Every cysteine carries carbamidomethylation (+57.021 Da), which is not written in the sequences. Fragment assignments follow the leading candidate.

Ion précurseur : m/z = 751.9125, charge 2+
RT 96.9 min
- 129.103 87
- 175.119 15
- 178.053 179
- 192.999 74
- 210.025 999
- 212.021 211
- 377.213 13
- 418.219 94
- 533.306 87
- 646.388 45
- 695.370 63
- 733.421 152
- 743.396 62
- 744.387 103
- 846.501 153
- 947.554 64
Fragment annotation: y8 = 846.501 | y7 = 733.421 | y5 = 533.306 | y13++ = 695.370 | precursor-NH3++ = 743.396 | y6 = 646.388 | y1 = 175.119 | y3 = 377.213
Sequence: IGDENKLSLGVTTR
Match probability: 0.99
Mods: none
Elemental formula: C63H111N19O23
Theoretical neutral mass: 1501.8100 Da
Mass error: +0.3 ppm
Intensity explained: 25%
Source protein: LPS-assembly protein LptD (lptD, A5VXJ8)
Location: 680-693
Species: Pseudomonas putida
Observed mass: 1501.810 Da
Order not fixed by the main ion series: G2-K6, G10-V11

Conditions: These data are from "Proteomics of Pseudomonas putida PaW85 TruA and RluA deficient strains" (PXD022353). Sample species: Pseudomonas putida KT2440. The sample: strain: PaW85 (KT2440 isogenic); material: whole cells; genotype: truA deletion; medium: M9 glucose + casamino acids; time: mid-log phase. Proteolysis: trypsin. Spectrometer: LTQ Orbitrap XL.